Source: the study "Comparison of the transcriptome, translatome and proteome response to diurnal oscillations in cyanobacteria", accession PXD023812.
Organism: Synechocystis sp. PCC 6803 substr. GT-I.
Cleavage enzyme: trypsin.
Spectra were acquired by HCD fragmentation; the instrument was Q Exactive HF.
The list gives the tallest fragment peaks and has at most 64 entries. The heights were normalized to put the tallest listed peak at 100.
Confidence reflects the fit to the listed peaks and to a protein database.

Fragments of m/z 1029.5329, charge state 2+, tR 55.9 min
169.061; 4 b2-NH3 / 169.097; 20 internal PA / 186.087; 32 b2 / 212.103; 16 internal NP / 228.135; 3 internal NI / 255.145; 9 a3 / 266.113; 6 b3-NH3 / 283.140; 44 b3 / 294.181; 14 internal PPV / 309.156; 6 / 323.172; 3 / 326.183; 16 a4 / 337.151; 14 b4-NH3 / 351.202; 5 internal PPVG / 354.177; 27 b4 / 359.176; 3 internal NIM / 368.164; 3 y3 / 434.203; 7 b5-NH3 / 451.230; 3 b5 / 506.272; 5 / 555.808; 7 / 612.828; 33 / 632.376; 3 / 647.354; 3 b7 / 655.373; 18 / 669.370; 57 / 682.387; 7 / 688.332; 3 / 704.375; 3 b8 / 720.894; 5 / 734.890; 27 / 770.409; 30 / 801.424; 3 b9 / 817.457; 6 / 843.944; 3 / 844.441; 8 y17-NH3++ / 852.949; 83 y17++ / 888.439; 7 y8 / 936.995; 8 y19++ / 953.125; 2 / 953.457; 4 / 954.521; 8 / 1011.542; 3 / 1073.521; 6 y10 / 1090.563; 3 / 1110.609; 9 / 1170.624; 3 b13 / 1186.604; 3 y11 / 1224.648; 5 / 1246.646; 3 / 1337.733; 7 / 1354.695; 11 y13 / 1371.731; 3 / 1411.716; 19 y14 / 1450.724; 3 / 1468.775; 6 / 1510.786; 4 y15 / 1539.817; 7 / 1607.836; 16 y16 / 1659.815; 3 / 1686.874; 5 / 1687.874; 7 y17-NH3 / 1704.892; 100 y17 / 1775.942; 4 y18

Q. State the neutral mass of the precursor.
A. Applying (m/z − 1.00728) × 2 yields 2057.051 Da.

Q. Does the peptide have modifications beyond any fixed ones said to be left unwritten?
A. The answer is no.

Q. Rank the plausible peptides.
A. ANPAPPVGPALGQHGVNIMAF
How sure: 98%
Alternatives: none in contention

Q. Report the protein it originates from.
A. Large ribosomal subunit protein uL11 (rplK, P36237), residues 18 to 38.

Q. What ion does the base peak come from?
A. m/z 1704.892 = y17; the last 17 residues (PPVGPALGQHGVNIMAF), charge 1+.